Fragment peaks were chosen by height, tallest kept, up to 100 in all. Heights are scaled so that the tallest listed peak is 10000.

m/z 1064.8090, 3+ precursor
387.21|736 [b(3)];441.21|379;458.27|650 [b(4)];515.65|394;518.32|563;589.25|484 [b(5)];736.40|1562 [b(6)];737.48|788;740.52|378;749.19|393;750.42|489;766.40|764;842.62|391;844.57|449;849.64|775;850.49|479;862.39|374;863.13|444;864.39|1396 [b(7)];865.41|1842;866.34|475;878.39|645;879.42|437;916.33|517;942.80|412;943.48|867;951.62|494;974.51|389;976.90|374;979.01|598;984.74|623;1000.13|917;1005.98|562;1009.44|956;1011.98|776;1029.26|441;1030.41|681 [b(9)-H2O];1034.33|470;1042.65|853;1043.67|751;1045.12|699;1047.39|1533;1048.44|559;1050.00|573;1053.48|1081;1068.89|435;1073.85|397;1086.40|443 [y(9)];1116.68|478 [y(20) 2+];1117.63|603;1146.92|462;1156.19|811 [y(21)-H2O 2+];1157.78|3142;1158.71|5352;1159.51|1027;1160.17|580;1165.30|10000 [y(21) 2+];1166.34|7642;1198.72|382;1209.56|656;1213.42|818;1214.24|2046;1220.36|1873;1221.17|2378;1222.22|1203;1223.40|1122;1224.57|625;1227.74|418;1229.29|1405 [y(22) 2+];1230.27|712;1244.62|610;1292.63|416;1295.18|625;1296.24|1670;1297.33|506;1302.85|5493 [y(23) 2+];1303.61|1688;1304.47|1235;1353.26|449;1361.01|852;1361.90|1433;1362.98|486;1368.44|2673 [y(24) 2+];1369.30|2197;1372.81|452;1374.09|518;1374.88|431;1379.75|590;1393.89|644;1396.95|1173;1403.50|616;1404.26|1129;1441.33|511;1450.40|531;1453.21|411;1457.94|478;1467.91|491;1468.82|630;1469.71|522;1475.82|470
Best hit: C(+57.02)PEAMFQPSFLGMESSGIHETTYNSIMK
Match probability: 0.40
Close rivals: C(+57.02)PEAMFQPSFLGMESSGIHE(+14.02)TSYNSIMK [0.15]; C(+57.02)PEAMFQPSFLGMESSGLHETTFNSIM(+15.99)K [0.15]; C(+57.02)PEAMFQPSFLGM(+15.99)ESAGIHETTYNSIMK [0.15]
Another sequence also explains some of the peaks.

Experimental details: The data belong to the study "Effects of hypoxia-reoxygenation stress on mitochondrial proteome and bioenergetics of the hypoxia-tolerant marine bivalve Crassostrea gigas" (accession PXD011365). The biological source of the sample is Magallana gigas. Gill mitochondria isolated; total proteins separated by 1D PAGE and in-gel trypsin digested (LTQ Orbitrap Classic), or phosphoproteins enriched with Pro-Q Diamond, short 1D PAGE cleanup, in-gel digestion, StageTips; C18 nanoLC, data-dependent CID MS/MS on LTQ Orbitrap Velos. Experimental condition: material: gill mitochondria; extract: phosphoprotein-enriched mitochondrial proteins. Enzyme used for proteolysis: trypsin. Fragmentation type: CID. MS2 resolution: low (0.5 m/z tolerance).